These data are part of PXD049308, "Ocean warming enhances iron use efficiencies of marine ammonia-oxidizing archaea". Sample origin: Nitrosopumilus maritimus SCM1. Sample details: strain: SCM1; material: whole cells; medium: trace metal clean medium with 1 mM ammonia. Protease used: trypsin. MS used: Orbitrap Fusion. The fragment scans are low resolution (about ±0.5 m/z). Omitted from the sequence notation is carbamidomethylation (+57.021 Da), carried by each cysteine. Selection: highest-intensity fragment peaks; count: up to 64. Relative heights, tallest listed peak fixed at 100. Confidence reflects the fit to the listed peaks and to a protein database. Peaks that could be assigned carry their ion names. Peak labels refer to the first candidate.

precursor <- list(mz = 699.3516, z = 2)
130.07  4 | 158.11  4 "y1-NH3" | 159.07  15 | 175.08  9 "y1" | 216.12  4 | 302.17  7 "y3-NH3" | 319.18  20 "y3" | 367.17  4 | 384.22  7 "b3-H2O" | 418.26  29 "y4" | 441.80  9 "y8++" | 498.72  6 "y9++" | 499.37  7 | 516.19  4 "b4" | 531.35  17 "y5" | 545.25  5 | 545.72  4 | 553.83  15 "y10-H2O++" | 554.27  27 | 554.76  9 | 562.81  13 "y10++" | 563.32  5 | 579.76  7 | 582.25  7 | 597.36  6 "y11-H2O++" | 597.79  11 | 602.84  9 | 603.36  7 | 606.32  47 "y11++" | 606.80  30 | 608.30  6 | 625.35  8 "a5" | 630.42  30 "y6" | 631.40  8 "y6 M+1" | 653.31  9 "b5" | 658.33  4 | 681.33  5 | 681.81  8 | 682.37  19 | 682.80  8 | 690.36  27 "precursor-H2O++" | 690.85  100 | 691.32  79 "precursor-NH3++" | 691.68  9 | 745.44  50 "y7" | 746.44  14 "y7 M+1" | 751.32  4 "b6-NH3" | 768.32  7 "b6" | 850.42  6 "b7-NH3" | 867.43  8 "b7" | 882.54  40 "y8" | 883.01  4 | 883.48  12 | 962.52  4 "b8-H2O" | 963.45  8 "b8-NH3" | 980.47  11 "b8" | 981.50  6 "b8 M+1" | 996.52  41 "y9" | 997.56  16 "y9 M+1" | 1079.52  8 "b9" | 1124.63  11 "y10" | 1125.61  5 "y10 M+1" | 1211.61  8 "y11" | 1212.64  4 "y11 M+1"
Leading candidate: WSQNHDVIVGSR, 0.99
PTMs: none
Mass error: +2.8 ppm
Bonds covered: 10 of 11
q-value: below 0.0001
Precursor neutral mass: 1396.689 Da